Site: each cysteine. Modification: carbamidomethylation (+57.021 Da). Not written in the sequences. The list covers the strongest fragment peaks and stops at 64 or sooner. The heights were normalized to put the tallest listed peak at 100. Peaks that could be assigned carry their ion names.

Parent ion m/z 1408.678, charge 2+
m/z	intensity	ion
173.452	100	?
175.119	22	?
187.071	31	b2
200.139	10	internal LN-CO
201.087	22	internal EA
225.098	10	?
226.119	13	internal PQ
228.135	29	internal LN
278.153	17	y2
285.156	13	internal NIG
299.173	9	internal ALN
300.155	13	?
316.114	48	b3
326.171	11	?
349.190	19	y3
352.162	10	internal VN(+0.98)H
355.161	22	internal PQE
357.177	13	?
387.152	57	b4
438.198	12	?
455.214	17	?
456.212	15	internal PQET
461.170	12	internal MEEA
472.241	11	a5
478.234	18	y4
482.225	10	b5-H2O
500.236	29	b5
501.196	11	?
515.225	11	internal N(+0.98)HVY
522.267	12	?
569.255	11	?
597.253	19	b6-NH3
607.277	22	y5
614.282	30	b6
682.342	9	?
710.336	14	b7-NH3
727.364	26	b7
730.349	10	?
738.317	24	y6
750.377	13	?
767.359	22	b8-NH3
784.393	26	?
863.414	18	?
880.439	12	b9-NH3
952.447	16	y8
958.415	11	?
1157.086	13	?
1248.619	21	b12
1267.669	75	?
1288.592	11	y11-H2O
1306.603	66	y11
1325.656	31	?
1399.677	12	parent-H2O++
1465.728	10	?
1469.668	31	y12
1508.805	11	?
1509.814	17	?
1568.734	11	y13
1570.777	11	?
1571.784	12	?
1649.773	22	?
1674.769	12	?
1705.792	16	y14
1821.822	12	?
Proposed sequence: ADEALNIGLVN(+0.98)HVYPQETLMEEAMK (95%)
Modified residues: deamidation on N11 | Explained intensity: 58% | Backbone bonds with an ion: 16 of 24 | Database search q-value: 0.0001 | Protein match: Enoyl-CoA hydratase/isomerase family protein (crt, D5RAC1) | Species: Fusobacterium nucleatum | Precursor neutral mass: 2815.341 Da | Order taken from the database: A1-D2, G8-N11, P15-E17, T18-L19, M24-K25

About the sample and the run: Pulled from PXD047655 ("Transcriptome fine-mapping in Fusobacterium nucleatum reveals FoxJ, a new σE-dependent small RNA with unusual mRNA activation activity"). The biological source of the sample is Fusobacterium nucleatum subsp. nucleatum ATCC 23726. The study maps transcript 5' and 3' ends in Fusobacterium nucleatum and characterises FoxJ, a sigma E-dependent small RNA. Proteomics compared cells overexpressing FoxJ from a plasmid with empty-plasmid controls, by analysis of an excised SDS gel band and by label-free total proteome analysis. Conditions of this sample: strain: ATCC 23726; material: cells; genome: NZ_CP028109.1. Enzyme: trypsin. Fragmentation by HCD; spectra measured on Orbitrap Fusion.